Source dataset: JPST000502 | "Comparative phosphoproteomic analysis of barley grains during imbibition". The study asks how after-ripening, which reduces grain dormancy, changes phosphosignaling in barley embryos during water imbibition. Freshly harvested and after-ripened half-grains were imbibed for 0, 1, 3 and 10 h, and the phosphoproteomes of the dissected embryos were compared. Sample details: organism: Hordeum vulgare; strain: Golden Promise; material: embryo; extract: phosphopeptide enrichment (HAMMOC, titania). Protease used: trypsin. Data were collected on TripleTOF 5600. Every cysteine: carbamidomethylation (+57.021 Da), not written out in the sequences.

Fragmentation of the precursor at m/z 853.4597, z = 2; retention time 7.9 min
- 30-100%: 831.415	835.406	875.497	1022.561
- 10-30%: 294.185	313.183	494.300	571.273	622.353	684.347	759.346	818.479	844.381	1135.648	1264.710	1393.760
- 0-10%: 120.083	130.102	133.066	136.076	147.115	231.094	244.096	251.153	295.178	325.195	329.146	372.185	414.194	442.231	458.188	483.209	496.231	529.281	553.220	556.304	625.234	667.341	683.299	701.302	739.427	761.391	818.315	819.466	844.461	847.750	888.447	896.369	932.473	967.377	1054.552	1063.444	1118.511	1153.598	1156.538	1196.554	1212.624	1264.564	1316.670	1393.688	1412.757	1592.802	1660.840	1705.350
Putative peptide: IAQEEIFGPVQSIFK
Assignment confidence: 99%
Modifications: none
Calculated mass: 1704.9087 Da
Precursor error: -2.2 ppm
Explained intensity: 65%
Precursor neutral mass: 1704.905 Da
Assigned peaks: 120.083 imm. F | 147.115 y1 | 294.185 y2 | 295.178 b3-18 | 313.183 b3 | 329.146 AQE internal | 442.231 b4 | 458.188 AQEE internal | 494.300 y4 | 571.273 b5 | 622.353 y5 | 667.341 b6-17 | 684.347 b6 | 761.391 y13^2+ | 818.479 y7 | 831.415 b7 | 844.461 p-18^2+ | 875.497 y8 | 888.447 b8 | 1022.561 y9 | 1135.648 y10 | 1212.624 b11 | 1264.710 y11 | 1393.760 y12 | 1412.757 b13 | 1592.802 y14